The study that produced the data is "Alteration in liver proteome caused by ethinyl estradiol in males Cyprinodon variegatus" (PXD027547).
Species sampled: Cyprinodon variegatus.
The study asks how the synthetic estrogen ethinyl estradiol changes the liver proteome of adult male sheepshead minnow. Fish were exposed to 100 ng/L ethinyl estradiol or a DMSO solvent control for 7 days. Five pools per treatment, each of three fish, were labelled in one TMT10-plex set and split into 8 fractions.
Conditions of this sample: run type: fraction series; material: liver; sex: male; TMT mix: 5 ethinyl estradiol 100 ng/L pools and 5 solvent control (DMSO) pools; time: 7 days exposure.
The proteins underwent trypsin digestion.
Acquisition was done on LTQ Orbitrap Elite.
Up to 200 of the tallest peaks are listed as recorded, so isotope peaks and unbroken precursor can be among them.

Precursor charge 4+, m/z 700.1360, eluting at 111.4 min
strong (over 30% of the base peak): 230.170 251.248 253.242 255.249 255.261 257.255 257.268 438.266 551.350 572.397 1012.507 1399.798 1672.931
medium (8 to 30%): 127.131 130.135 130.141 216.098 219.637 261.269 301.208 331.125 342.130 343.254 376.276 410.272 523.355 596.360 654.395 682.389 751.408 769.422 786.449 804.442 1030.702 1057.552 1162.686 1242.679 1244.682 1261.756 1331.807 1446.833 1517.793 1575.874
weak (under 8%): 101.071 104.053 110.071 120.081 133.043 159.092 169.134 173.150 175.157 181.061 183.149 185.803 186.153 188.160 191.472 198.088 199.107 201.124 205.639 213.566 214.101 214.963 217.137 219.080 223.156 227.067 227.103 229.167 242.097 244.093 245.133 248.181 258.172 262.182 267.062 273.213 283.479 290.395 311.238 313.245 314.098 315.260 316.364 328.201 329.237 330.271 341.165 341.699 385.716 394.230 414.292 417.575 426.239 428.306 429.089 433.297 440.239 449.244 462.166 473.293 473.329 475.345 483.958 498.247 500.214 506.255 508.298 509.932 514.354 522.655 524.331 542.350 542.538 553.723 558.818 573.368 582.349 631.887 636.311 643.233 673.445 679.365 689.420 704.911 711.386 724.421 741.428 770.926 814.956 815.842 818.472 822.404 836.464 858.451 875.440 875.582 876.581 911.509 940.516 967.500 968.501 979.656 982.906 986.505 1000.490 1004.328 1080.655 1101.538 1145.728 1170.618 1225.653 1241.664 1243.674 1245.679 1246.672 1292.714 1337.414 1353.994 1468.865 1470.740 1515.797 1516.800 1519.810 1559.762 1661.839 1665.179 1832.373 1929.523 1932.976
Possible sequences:
1) (tmt)-AHLMSQDIPEDWDK(tmt)TPVK(tmt) 99%
Modifications: a TMT 6/10/11-plex tag on the N-terminus, a TMT 6/10/11-plex tag on K14 and a TMT 6/10/11-plex tag on K18 | Monoisotopic mass: 2796.5089 Da | Mass error: +2.1 ppm | Explained intensity: 43% | Backbone bonds with an ion: 17 of 17 | Species: Cyprinodon variegatus | Neutral mass: 2796.515 Da | Order taken from the database: none
Ion assignments: [(101.071, "immonium Q"), (104.053, "immonium M"), (110.071, "immonium H"), (127.131, "reporter"), (130.135, "reporter"), (130.141, "reporter"), (159.092, "immonium W"), (219.637, "b2^2"), (230.170, "tag ion"), (273.213, "a1"), (301.208, "b1"), (331.125, "int(SQD)"), (341.699, "b4^2"), (342.130, "int(PED)"), (376.276, "y1"), (410.272, "a2"), (438.266, "b2"), (440.239, "b6-H2O^2"), (449.244, "b6^2"), (462.166, "int(MSQD)"), (475.345, "y2"), (498.247, "b7-NH3^2"), (523.355, "a3"), (551.350, "b3"), (572.397, "y3"), (573.368, "y6^2"), (643.233, "int(PEDWD)"), (654.395, "a4"), (673.445, "y4"), (682.389, "b4"), (741.428, "a5"), (751.408, "b5-H2O"), (769.422, "b5"), (1000.490, "int(PEDWDK(tmt))"), (1012.507, "b7"), (1030.702, "y5"), (1145.728, "y6"), (1331.807, "y7"), (1446.833, "y8"), (1575.874, "y9"), (1672.931, "y10")]